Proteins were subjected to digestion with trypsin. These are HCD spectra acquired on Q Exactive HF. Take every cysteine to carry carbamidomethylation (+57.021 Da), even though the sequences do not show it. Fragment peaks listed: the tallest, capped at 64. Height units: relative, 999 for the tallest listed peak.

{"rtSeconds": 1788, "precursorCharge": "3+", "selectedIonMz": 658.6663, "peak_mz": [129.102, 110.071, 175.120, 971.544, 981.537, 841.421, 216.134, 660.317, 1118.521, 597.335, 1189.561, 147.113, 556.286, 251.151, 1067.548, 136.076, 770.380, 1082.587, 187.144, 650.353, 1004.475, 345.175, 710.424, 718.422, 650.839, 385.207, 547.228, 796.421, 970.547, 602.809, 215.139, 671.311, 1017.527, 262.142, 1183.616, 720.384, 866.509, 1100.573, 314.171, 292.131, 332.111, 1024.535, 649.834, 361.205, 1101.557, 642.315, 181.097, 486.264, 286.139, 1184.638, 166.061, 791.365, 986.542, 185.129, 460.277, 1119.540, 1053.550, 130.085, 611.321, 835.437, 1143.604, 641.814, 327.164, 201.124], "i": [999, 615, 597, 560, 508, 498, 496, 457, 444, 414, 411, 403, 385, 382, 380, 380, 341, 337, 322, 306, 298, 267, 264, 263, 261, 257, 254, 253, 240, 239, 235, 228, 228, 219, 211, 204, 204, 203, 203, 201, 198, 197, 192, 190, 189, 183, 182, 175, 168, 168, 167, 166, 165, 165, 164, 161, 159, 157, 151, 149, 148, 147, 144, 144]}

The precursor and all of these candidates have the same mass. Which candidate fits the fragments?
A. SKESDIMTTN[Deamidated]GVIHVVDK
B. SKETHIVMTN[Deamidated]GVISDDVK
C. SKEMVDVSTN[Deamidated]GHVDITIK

SKESDIMTTN[Deamidated]GVIHVVDK, labeled A. Count the b and y ions that match: 15 for A, 5 for B and 3 for C.

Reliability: near certain, 99%
Ions assigned:
147.113	y1
262.142	y2
361.205	y3
460.277	y4
597.335	y5
710.424	y6
866.509	y8
981.537	y9
1082.587	y10
1183.616	y11
216.134	b2
345.175	b3
547.228	b5
660.317	b6
791.365	b7
129.102	y1-H2O
130.085	y1-NH3
327.164	b3-H2O
642.315	b6-H2O
314.171	int VVD
332.111	int ESD
385.207	int N[Deamidated]GVI
110.071	immonium H